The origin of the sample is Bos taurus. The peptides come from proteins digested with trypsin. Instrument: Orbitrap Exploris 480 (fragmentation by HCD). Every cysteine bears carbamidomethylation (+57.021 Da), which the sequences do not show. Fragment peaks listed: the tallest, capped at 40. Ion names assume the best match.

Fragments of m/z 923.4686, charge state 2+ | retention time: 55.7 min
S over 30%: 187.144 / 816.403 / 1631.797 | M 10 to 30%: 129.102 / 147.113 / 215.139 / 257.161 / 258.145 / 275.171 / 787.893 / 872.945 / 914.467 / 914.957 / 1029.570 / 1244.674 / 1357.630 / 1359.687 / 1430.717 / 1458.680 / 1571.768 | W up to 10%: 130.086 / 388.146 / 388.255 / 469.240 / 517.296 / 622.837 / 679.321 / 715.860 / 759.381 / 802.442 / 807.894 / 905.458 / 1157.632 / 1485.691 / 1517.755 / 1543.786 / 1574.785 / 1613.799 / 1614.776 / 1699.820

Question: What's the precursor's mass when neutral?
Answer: The neutral mass is 1844.923 Da, from (m/z − 1.00728) × 2.

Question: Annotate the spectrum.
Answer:
- 147.113: y1
- 275.171: y2
- 388.255: y3
- 517.296: y4
- 802.442: y6
- 1029.570: y8
- 1157.632: y9
- 622.837: y10²⁺
- 1359.687: y11
- 1430.717: y12
- 715.860: y12²⁺
- 1517.755: y13
- 759.381: y13²⁺
- 1574.785: y14
- 787.893: y14²⁺
- 1631.797: y15
- 816.403: y15²⁺
- 872.945: y16²⁺
- 215.139: b2
- 1458.680: b14
- 1571.768: b15
- 1699.820: b16
- 129.102: y1-H2O
- 130.086: y1-NH3
- 257.161: y2-H2O
- 258.145: y2-NH3
- 1613.799: y15-H2O
- 1614.776: y15-NH3
- 807.894: y15-NH3²⁺
- 469.240: b6-H2O
- 187.144: a2
- 914.467: parent-H2O²⁺
- 914.957: parent-NH3²⁺

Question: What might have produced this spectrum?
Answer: TIGGSADSQNLREELQK
Posterior probability: 99%

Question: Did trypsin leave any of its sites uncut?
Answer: 1 (after R12).

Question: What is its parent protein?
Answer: Regulator of G-protein signaling 9-binding protein (RGS9BP, Q8MJG0), residues 26 to 42.

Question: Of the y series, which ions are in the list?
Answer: y1, y2, y3, y4, y6, y8, y9, y10, y11, y12, y13, y14, y15 and y16.